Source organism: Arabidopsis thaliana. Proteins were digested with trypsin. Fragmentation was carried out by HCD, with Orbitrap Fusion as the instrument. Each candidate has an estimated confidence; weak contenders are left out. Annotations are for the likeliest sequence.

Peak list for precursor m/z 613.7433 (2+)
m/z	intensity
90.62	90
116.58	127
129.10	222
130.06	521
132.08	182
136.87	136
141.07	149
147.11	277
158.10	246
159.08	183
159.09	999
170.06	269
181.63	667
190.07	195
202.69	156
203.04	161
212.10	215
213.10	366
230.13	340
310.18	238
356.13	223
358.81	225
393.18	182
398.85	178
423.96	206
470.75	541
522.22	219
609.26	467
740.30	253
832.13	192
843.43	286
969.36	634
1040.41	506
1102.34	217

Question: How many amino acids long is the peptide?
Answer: The peptide is 10 residues long.

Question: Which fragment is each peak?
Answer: [(129.10, "y1-H2O"), (147.11, "y1"), (159.09, "Imm-W"), (230.13, "a2"), (393.18, "y3"), (522.22, "y4"), (609.26, "y5"), (740.30, "y6"), (969.36, "y8"), (1040.41, "y9")]

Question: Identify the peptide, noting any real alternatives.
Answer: WADNMSEMDK
Match probability: 0.99
Lower-ranked matches: n/a